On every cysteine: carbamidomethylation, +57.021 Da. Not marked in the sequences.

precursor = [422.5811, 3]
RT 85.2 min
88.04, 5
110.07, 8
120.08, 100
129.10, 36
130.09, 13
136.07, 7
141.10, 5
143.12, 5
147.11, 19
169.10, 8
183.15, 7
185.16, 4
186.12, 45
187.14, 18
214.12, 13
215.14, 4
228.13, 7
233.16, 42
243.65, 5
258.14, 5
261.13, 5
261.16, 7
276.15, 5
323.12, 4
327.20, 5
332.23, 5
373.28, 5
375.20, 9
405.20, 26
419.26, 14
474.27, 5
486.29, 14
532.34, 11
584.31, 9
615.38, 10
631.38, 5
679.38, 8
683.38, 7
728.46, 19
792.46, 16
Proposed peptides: {"FINVLM[+15.9949]LSGKK": "secure"}
Chemical formula: C58H100N14O15S | Calculated mass: 1264.7213 Da | Bond coverage: 8 of 10 | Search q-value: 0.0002 | Observed mass: 1264.721 Da | Order not shown by the fragments: F1-I2, G9-K10
Interpreted peaks:
y1: 147.11
y3: 332.23
y4: 419.26
y5: 532.34
y6: 679.38
y7: 792.46
b2: 261.16
b3: 375.20
b4: 474.27
y1-H2O: 129.10
y1-NH3: 130.09
y6-CH4SO: 615.38
y7-CH4SO: 728.46
a2: 233.16
internal GK: 186.12
internal NV: 214.12
internal IN: 228.13
internal LSG: 258.14
internal LM[+15.9949]: 261.13
internal INV: 327.20
F immonium: 120.08

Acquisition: Digestion protease: trypsin. MS2 spectra: HCD, acquired on Q Exactive Plus.